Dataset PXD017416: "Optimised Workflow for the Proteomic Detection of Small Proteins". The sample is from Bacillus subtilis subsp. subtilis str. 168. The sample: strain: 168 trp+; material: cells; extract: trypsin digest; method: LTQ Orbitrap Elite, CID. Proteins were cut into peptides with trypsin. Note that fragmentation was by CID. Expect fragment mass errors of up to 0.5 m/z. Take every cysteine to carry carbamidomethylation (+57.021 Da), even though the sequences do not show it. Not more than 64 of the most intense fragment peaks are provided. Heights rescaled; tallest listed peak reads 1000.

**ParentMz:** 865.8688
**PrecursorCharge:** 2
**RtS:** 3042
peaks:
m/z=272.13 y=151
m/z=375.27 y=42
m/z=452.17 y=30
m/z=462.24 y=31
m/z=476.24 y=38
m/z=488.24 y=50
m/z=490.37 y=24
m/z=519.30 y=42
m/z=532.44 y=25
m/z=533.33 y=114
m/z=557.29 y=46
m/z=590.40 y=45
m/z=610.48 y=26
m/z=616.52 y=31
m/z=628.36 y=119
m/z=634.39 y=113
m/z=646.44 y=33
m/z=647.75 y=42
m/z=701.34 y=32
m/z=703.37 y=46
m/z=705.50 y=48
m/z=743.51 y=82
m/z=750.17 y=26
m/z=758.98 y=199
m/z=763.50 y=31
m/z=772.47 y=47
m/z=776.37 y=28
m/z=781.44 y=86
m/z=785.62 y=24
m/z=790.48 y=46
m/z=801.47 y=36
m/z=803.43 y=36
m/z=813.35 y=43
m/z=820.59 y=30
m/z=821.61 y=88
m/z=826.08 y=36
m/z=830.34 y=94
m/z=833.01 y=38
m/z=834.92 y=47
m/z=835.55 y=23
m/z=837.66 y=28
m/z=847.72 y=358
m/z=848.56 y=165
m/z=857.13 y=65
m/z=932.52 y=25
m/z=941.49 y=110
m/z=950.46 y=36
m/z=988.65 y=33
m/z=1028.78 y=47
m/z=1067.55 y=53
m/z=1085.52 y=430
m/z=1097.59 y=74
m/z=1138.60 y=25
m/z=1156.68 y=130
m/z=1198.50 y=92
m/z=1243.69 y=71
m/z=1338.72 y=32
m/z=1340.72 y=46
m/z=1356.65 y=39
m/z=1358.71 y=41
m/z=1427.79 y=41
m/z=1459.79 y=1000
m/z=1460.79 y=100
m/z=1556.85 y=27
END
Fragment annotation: y14 (1459.79), y10 (1085.52), b3 (272.13), y11 (1156.68), b7-H2O (628.36), y5 (533.33), y6 (634.39), y8 (941.49), y14 isotope (1460.79), b12 (1198.50), y7 (781.44), b11 (1097.59), y12 (1243.69), y10-H2O (1067.55), b5 (488.24), b9-H2O (772.47), y13-H2O (1340.72), b6-H2O (557.29), b8 (703.37), b9 (790.48), y3 (375.27), y13 (1358.71), b14 (1356.65), y4 (476.24), b10 (950.46), b7 (646.44), b14-H2O (1338.72), y7-H2O (763.50), b10-H2O (932.52), y11-H2O (1138.60)
Hits: {"[Delta:H(2)C(2)]-TGSTDSAGSCFTGTAER": "probable"}
Mods: an acetaldehyde adduct on the N-terminus
Precursor mass error: +1.0 ppm
Protein's organism: Bacillus subtilis